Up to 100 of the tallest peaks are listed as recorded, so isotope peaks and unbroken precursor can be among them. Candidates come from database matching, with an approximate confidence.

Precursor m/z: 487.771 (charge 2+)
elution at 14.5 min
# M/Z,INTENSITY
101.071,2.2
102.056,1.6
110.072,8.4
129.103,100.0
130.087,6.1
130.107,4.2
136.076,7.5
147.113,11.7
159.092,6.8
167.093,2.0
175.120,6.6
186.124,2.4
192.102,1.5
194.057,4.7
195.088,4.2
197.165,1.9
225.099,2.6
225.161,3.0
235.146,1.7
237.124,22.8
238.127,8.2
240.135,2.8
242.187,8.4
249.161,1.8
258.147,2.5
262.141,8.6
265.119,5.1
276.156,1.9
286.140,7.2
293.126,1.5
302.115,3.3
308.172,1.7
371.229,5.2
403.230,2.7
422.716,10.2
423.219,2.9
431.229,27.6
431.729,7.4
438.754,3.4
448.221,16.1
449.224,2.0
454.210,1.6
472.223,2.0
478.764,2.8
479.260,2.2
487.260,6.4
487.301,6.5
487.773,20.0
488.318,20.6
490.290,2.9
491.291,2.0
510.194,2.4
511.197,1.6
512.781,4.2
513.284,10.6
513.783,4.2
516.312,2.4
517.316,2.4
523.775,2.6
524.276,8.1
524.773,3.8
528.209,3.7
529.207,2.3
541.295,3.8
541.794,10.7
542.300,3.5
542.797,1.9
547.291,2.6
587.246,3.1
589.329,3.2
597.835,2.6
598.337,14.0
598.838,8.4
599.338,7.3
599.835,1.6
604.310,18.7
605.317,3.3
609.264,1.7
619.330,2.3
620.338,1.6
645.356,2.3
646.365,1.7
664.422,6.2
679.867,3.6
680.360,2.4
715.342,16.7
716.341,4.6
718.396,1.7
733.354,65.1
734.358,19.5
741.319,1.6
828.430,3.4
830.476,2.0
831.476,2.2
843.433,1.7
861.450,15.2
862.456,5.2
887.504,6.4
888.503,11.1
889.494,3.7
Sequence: LKEGVWDK [high, 99%]
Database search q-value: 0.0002 | Neutral mass: 973.527 Da
Annotation:
  102.056 Imm-E
  129.103 y(1)-18
  130.087 y(1)-17
  130.107 y(1)-18+i
  147.113 y(1)
  159.092 Imm-W
  225.161 b(2)-17
  242.187 b(2)
  262.141 y(2)
  286.140 int(EGV)
  371.229 b(3)
  422.716 y(7)-17(2+)
  423.219 y(7)-17(2+)+i
  431.229 y(7)(2+)
  431.729 y(7)(2+)+i
  448.221 y(3)
  449.224 y(3)+i
  472.223 int(EGVW)
  478.764 precursor-18(2+)
  479.260 precursor-17(2+)
  487.773 precursor(2+)
  547.291 y(4)
  604.310 y(5)
  605.317 y(5)+i
  715.342 y(6)-18
  716.341 y(6)-18+i
  733.354 y(6)
  734.358 y(6)+i
  828.430 b(7)
  843.433 y(7)-18
  861.450 y(7)
  862.456 y(7)+i
Probable second peptide in the scan: SHSESVNVETIEK (3+, m/z 486.91): b(2) 225.099, y(2) 276.156, y(4) 490.290, b(5) 528.209, y(5) 619.330, y(6) 718.396, b(7) 741.319

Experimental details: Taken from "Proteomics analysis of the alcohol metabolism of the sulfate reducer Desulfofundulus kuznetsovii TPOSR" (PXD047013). Sample origin: Desulfofundulus sp. TPOSR. Sample conditions: strain: TPOSR (DSM 110707); genome: GCF_011393055.1; material: cells; treatment: lactate (20 mM) as electron donor; time: mid-exponential phase. Proteins were cut into peptides with trypsin. Recorded with HCD fragmentation (instrument: Orbitrap Exploris 480).